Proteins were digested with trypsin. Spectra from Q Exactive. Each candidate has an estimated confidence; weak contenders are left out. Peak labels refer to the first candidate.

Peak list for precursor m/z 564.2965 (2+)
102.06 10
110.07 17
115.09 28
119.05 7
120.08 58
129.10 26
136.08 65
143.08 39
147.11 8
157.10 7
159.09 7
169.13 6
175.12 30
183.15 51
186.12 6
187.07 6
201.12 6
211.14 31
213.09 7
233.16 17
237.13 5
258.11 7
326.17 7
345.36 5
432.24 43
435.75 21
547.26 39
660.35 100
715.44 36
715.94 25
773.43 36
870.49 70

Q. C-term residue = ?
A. R = arginine.

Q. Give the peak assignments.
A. 175.12 (y1); 432.24 (y3); 547.26 (y4); 660.35 (y5); 773.43 (y6); 870.49 (y7); 435.75 (y7^2); 143.08 (b2); 258.11 (b3); 115.09 (a2); 183.15 (int. PL-CO); 187.07 (int. AD); 211.14 (int. PL); 213.09 (int. DP); 326.17 (int. DPL); 159.09 (imm. W)

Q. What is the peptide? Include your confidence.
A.
1. AADPLIDAWR, 0.99

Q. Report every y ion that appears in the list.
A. y1, y3, y4, y5, y6 and y7.

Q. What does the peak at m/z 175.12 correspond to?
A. The peak at m/z 175.12 is assigned to y1, which represents the last residue (R), charge 1+.

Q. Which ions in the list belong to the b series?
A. b2 and b3.

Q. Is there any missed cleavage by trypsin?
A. No, none.